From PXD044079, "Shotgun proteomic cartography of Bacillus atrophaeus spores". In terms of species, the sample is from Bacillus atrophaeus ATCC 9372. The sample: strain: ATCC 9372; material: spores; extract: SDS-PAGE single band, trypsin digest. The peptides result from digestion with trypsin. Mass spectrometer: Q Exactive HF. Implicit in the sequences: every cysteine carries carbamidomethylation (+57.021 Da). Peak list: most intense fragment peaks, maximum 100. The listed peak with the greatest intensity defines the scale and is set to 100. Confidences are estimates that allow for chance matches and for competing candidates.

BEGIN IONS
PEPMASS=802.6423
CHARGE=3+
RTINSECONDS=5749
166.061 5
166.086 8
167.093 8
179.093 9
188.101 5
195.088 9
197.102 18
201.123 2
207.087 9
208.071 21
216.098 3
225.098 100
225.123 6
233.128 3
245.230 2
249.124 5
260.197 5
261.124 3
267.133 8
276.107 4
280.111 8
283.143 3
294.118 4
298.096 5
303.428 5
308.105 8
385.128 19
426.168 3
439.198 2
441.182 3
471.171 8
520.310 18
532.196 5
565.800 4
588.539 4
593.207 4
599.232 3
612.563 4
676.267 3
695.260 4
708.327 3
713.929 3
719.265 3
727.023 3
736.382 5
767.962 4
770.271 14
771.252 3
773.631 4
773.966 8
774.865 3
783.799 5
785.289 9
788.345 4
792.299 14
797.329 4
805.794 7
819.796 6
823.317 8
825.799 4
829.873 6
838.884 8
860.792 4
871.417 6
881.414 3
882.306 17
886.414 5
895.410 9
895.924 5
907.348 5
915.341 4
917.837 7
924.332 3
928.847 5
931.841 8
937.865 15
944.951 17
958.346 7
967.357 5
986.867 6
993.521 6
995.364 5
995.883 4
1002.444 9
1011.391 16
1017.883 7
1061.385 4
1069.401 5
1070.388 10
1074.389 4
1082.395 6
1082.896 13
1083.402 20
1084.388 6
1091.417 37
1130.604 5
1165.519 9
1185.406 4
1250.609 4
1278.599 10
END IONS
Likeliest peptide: SHCFYQPTAETCENVYNTF with a calcium ion in place of two protons (+37.947 Da) (unlocalised) (0.90)
Protein match: Cell wall hydrolase (BATR1942_19960, A0ABM5M444) | Position in protein: 124-142 | Protein's organism: Bacillus atrophaeus | Observed mass: 2404.905 Da
Interpreted peaks:
- 225.10: b2
- 385.13: b3
- 197.10: a2
- 882.31: b14^2
- 1070.39: b17^2
- 207.09: b2-18
- 931.84: b15^2
- 823.32: b6
- 471.17: int(CFY)
- 773.97: y18^3 isotope
- 267.13: y2
- 166.09: y1
- 532.20: b4
- 249.12: y2-18
- 1061.39: b17-18^2
- 695.26: b5
- 773.63: y18^3
- 1185.41: y9
- 924.33: y7
- 439.20: int(FYQ)